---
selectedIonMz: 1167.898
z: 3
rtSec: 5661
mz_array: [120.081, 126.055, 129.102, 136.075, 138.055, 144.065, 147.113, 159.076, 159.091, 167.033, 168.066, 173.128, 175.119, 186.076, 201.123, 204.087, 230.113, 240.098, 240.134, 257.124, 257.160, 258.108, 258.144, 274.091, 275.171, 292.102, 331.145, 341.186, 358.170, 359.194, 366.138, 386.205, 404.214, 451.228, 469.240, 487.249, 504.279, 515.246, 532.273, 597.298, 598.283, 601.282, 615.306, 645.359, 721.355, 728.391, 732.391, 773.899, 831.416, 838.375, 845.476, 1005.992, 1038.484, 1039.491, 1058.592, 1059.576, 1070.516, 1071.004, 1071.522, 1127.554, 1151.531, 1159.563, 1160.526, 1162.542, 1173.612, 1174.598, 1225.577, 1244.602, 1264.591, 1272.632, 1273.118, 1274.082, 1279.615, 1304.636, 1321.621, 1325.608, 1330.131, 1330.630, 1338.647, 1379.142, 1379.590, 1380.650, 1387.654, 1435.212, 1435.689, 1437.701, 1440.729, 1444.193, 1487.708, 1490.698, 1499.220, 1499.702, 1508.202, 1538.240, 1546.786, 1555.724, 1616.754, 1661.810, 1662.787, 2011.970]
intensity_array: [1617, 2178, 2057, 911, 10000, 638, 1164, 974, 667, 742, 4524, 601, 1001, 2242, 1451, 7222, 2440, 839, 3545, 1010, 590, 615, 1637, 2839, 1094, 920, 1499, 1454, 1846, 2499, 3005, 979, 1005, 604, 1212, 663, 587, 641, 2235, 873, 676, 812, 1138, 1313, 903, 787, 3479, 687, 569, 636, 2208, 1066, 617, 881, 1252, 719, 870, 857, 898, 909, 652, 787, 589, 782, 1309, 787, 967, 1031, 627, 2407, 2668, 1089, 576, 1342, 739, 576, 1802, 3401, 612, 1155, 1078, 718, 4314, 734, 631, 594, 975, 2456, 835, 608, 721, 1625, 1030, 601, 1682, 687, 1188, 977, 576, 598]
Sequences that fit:
* ASVTQQLDN[Deamidated]GFSLETTFDNKMDNVLSLQEQK (toss-up)
What each peak is: 120.081 F immonium | 129.102 y1-H2O | 147.113 y1 | 159.076 b2 | 173.128 int. VT-CO | 201.123 int. VT | 230.113 int. TQ | 240.098 int. QE-H2O | 240.134 b3-H2O | 257.124 int. QQ | 257.160 y2-H2O | 258.108 int. QE | 258.144 b3 | 275.171 y2 | 341.186 b4-H2O | 358.170 int. TQQ | 359.194 b4 | 386.205 y3-H2O | 404.214 y3 | 469.240 b5-H2O | 487.249 b5 | 515.246 y4-NH3 | 532.273 y4 | 597.298 b6-H2O | 598.283 b6-NH3 | 615.306 b6 | 645.359 y5 | 728.391 b7 | 732.391 y6 | 773.899 y13++ | 831.416 y14++ | 845.476 y7 | 1005.992 y17++ | 1058.592 y9 | 1070.516 y18++ | 1162.542 b11 | 1173.612 y10 | 1272.632 y22++ | 1304.636 y11 | 1321.621 y23-NH3++ | 1330.131 y23++ | 1330.630 y23++ M+1 | 1379.142 y24-NH3++ | 1387.654 y24++ | 1435.689 y25-NH3++ | 1444.193 y25++ | 1499.220 y26-H2O++ | 1499.702 y26-NH3++ | 1508.202 y26++ | 1546.786 y13 | 1661.810 y14

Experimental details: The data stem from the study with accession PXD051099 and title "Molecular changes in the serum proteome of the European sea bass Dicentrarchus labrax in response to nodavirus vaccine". Organism: Dicentrarchus labrax. Sample conditions: material: blood serum. Protein digestion was performed with trypsin. The experiment used Orbitrap Exploris 480 as its mass spectrometer.